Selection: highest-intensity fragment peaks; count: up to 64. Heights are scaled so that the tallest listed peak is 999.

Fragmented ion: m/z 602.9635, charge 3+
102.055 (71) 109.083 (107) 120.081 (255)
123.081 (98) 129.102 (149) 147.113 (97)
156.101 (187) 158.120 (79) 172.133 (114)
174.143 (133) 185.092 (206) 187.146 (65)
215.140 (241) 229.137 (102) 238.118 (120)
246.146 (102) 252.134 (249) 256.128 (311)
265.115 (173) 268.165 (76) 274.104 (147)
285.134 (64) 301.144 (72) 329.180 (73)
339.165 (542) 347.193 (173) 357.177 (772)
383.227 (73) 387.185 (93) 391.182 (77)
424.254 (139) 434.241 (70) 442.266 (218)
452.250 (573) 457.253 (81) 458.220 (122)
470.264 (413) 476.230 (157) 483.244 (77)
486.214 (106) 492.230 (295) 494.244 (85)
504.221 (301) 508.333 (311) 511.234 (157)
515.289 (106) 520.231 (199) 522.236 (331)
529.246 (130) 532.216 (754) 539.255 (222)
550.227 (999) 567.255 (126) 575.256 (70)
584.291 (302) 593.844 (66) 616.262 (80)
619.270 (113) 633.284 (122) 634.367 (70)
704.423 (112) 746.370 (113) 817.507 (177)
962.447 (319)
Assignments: 147.113 = y1, 391.182 = y3, 633.284 = y5, 746.370 = y6, 962.447 = y8, 619.270 = b5, 129.102 = y1-H2O, 616.262 = y5-NH3, 102.055 = Imm-E, 120.081 = Imm-F
Plausible peptides:
#1 FDVEQLLSELNQDEK, probability 90%
Mods: none
Bond coverage: 6 of 14
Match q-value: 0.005

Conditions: The protein sample was treated with trypsin for digestion.